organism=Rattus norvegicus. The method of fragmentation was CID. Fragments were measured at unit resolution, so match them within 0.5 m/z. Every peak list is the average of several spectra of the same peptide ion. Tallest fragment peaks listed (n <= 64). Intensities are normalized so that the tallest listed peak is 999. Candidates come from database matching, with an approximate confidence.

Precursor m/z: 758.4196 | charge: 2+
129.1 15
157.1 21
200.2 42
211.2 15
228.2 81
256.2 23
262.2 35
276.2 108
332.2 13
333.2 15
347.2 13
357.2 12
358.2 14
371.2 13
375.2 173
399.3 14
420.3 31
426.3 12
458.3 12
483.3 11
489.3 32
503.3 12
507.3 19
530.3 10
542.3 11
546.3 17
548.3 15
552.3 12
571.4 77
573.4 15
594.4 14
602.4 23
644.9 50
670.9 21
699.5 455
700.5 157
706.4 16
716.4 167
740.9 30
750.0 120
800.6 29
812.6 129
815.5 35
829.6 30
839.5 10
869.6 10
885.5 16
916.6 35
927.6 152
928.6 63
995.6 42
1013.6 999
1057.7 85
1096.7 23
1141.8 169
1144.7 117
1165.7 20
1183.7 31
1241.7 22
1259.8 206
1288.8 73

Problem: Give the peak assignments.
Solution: a2 = 200.2, b2-NH3 = 211.2, b2 = 228.2, y2 = 333.2, b3-NH3 = 358.2, b3 = 375.2, y3 = 420.3, y4 = 548.3, y10++ = 571.4, y5-NH3 = 602.4, y11++ = 644.9, y6 = 716.4, b7 = 800.6, y7-NH3 = 812.6, y7 = 829.6, y8 = 916.6, y9-H2O = 995.6, y9 = 1013.6, b10 = 1096.7, y10 = 1141.8, b11-H2O = 1165.7, b11 = 1183.7, y11 = 1288.8

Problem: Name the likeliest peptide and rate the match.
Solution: NLFKPSLPAQSWK
Confidence: almost certain

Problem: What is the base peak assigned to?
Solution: Ion y9 is the peak at m/z 1013.6: the last 9 residues (PSLPAQSWK), charge 1+.

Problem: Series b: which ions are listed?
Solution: b2, b3, b7, b10 and b11.

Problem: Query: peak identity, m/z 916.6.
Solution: The signal at m/z 916.6 is annotated y8: the last 8 residues (SLPAQSWK), charge 1+.

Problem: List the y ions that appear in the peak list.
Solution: y2, y3, y4, y6, y7, y8, y9, y10 and y11.